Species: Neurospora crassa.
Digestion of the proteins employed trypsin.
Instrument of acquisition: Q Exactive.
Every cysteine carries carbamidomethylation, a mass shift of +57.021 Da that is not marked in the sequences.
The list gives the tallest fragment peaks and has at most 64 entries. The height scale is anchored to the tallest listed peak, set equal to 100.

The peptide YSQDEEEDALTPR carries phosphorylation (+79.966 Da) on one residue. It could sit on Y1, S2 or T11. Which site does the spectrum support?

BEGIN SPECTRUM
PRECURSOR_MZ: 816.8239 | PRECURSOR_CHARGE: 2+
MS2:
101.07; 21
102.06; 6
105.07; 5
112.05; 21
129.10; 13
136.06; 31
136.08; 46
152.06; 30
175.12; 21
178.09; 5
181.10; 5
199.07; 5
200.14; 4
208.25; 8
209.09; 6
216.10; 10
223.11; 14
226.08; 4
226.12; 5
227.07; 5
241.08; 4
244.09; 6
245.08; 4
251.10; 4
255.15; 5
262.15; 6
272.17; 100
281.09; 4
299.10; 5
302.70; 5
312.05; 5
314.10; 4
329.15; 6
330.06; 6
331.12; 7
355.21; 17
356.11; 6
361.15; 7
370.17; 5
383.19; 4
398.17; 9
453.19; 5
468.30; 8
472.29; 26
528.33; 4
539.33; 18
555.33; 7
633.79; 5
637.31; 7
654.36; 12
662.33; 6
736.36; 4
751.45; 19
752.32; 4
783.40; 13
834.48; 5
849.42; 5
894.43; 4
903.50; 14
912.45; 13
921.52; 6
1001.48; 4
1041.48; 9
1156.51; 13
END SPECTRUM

Evidence: b(2)+ at 251.10, y(3)+ at 453.19 and y(5)+ at 637.31. Fits T11. Does not fit S2. b(2)+ at 251.10, y(3)+ at 453.19 and y(5)+ at 637.31 can be matched with the modification on T11, but not with it on Y1. The residue carrying it is T11: YSQDEEEDALT(+79.97)PR.

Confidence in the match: firm, 99%
Ions assigned:
101.07	immonium Q
102.06	immonium E
136.08	immonium Y
175.12	y(1)+
216.10	SQ internal
223.11	a(2)+
227.07	DE-H2O internal
244.09	QD internal
245.08	DE internal
251.10	b(2)+
255.15	y(2)-NH3+
272.17	y(2)+
331.12	SQD internal
355.21	y(3)-H3PO4+
361.15	b(3)-H2O+
453.19	y(3)+
468.30	y(4)-H3PO4+
539.33	y(5)-H3PO4+
637.31	y(5)+
654.36	y(6)-H3PO4+
752.32	y(6)+
783.40	y(7)-H3PO4+
912.45	y(8)-H3PO4+
1041.48	y(9)-H3PO4+
1156.51	y(10)-H3PO4+